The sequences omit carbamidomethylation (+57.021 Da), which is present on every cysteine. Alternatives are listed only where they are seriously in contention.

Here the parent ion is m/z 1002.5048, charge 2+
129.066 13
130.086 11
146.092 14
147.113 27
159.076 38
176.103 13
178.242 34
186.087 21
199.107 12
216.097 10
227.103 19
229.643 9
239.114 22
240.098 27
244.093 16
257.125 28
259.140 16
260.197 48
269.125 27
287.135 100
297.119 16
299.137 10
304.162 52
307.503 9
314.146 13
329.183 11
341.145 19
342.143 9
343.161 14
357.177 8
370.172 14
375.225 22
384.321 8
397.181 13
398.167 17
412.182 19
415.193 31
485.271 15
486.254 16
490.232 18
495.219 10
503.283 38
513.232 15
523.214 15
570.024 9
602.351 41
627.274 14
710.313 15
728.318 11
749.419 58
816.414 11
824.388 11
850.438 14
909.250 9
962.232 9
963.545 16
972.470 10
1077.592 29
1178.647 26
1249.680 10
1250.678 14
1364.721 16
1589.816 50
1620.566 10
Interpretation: TGQQPENATNTIFVQDIK
Estimated probability: 99%
Mods: none
Calculated mass: 2002.9960 Da
Explained intensity: 71%
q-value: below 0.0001
Source protein: Peptidase (D2S45_09500, A0A3R7W091)
Protein's organism: Prevotella intermedia
Neutral mass: 2002.995 Da
Annotation: 287.135 [b3], 749.419 [y6], 1589.816 [y14], 260.197 [y2], 602.351 [y5], 159.076 [b2], 503.283 [y4], 415.193 [b4], 1077.592 [y9], 257.125 [int(QQ)], 147.113 [y1], 269.125 [b3-18], 1178.647 [y10], 375.225 [y3], 186.087 [int(GQ)], 227.103 [int(PE)], 412.182 [int(PENA)], 341.145 [int(PEN)], 490.232 [int(FVQD)], 398.167 [b4-17], 259.140 [a3], 963.545 [y8], 486.254 [y4-17], 244.093 [int(EN)], 513.232 [int(PENAT)], 485.271 [y4-18], 1250.678 [y11 13C], 850.438 [y15-18^2], 343.161 [int(VQD)], 627.274 [int(PENATN)], 314.146 [int(GQQ)], 397.181 [b4-18], 199.107 [int(PE-28)], 130.086 [y1-17], 329.183 [int(NTI)], 1249.680 [y11], 216.097 [int(TN)], 495.219 [b5-17], 357.177 [int(QDI)]

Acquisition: The sample was sourced from Prevotella intermedia ATCC 25611 = DSM 20706. The sample: strain: ATCC 25611; medium: brain-heart infusion and tryptic soy broth with hemin, vitamin K and cysteine; time: 24 h growth. Cleaved with trypsin. The peptides were measured on Orbitrap Fusion Lumos.